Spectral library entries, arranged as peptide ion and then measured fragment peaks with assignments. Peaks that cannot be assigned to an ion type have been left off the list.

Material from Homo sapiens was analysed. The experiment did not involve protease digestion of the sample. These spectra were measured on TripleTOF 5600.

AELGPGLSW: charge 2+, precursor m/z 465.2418
159.093;0.30 = imm. W
173.095;0.61 = a2
201.089;0.96 = b2
205.095;0.99 = y1
292.129;1.00 = y2
325.192;0.25 = internal-LGPG
559.288;0.24 = y5
638.353;0.26 = b7
725.383;0.20 = b8
729.397;0.20 = y7
Confidence: almost certain

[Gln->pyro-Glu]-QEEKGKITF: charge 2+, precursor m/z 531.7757
120.080;0.05 = imm. F
267.135;0.06 = y2
299.208;0.04 = internal-GKI
400.257;0.02 = internal-GKIT
522.769;0.06 = prec-H2O²⁺
555.239;0.04 = b5
565.328;0.06 = y5
683.336;0.09 = b6
778.387;0.08 = b7-H2O
796.410;0.07 = b7
879.475;0.04 = b8-H2O
897.469;0.09 = b8
1062.539;1.00 = prec
Confidence: almost certain

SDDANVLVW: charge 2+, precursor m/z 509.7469
159.093;0.11 = imm. W
205.099;1.00 = y1
213.160;0.11 = internal-VL
304.163;0.18 = y2
318.095;0.22 = b3
389.130;0.10 = b4
400.180;0.12 = internal-DANV
486.145;0.12 = b5-NH3
503.168;0.16 = b5
584.234;0.09 = b6-H2O
585.206;0.21 = b6-NH3
602.237;0.53 = b6
697.318;0.09 = b7-H2O
698.306;0.26 = b7-NH3
715.331;0.23 = b7
797.374;0.12 = b8-NH3
814.400;0.08 = b8
Confidence: almost certain

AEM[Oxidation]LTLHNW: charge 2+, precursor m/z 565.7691
110.072;0.51 = imm. H
173.093;1.00 = a2
201.086;0.94 = b2
319.142;0.43 = y2
348.122;0.37 = b3
352.196;0.44 = internal-TLH
465.288;0.42 = internal-LTLH
557.256;0.40 = prec-NH3²⁺
670.330;0.97 = y5
783.420;0.67 = y6
866.443;0.83 = y7-CH4SO
930.457;0.83 = y7
1130.523;0.94 = prec
Confidence: almost certain

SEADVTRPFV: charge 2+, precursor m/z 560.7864
189.088;0.47 = a2
217.081;0.70 = b2
288.119;0.12 = b3
362.212;0.33 = y3
403.138;0.16 = b4
518.288;0.06 = y4
601.353;0.06 = y5-H2O
619.357;0.67 = y5
718.426;0.37 = y6
759.350;0.13 = b7
816.393;0.06 = y7-NH3
833.460;0.49 = y7
904.486;1.00 = y8
Confidence: almost certain